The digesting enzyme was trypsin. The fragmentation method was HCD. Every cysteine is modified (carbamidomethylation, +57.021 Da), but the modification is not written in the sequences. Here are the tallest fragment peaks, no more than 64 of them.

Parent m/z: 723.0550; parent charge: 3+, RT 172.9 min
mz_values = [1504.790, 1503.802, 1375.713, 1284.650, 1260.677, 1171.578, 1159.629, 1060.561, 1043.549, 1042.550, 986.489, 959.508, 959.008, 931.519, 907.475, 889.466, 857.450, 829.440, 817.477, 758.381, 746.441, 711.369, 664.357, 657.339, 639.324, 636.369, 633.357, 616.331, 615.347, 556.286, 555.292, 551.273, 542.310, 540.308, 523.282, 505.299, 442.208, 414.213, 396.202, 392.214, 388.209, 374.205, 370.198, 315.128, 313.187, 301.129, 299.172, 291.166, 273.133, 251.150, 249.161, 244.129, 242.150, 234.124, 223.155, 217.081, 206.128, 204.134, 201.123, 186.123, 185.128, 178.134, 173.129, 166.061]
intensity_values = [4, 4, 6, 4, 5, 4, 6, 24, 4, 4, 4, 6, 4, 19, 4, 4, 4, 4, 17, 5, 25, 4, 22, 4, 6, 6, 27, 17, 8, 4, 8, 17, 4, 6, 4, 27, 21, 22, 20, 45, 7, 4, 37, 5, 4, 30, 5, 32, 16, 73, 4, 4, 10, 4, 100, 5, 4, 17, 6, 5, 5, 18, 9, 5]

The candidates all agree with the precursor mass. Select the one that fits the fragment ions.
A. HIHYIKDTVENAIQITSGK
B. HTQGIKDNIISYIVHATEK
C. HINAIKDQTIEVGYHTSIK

A, peptide HIHYIKDTVENAIQITSGK. Matched fragment ions of the b and y series: 20 for A, 0 for B and 3 for C.

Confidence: 99%
Labelled peaks: 204.134: y2 | 291.166: y3 | 392.214: y4 | 505.299: y5 | 633.357: y6 | 746.441: y7 | 817.477: y8 | 931.519: y9 | 1060.561: y10 | 1159.629: y11 | 1260.677: y12 | 1375.713: y13 | 1503.802: y14 | 959.008: y17^2+ | 251.150: b2 | 388.209: b3 | 551.273: b4 | 664.357: b5 | 907.475: b7 | 711.369: b12^2+ | 186.123: y2-H2O | 374.205: y4-H2O | 615.347: y6-H2O | 616.331: y6-NH3 | 1042.550: y10-H2O | 370.198: b3-H2O | 889.466: b7-H2O | 223.155: a2 | 173.129: int. TV-CO | 185.128: int. AI | 201.123: int. TV | 217.081: int. DT | 242.150: int. IQ | 244.129: int. KD | 273.133: int. HY-CO | 299.172: int. NAI | 301.129: int. HY | 313.187: int. AIQ | 315.128: int. ENA | 414.213: int. IHY | 542.310: int. HYIK | 959.508: y17^2+ iso1 | 1043.549: y10-H2O iso1